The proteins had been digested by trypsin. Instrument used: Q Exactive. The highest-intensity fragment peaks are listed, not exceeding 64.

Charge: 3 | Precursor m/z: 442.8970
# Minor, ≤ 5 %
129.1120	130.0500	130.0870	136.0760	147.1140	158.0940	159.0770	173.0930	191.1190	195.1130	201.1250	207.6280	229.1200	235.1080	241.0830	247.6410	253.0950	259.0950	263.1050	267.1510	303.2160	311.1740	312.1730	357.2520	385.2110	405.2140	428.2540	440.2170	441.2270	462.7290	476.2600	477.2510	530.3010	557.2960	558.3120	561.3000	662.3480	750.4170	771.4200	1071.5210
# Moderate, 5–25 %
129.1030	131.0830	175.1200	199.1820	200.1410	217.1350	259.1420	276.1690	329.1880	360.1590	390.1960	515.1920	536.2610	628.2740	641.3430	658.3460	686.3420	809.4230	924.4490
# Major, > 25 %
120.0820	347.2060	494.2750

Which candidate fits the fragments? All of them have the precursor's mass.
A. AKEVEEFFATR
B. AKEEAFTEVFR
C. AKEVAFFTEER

Pick A, AKEVEEFFATR. How many b and y ions does each candidate match? 11 for A, 3 for B and 4 for C.

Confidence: 0.99
Interpreted peaks: 175.1200: y1; 276.1690: y2; 347.2060: y3; 494.2750: y4; 247.6410: y4(2+); 641.3430: y5; 200.1410: b2; 329.1880: b3; 428.2540: b4; 557.2960: b5; 686.3420: b6; 158.0940: y1-NH3; 259.1420: y2-NH3; 476.2600: y4-H2O; 477.2510: y4-NH3; 312.1730: y5-H2O(2+); 311.1740: b3-H2O; 658.3460: a6; 173.0930: int. AT; 201.1250: int. EV-CO; 229.1200: int. EV; 241.0830: int. EE-H2O; 259.0950: int. EE; 120.0820: imm(F)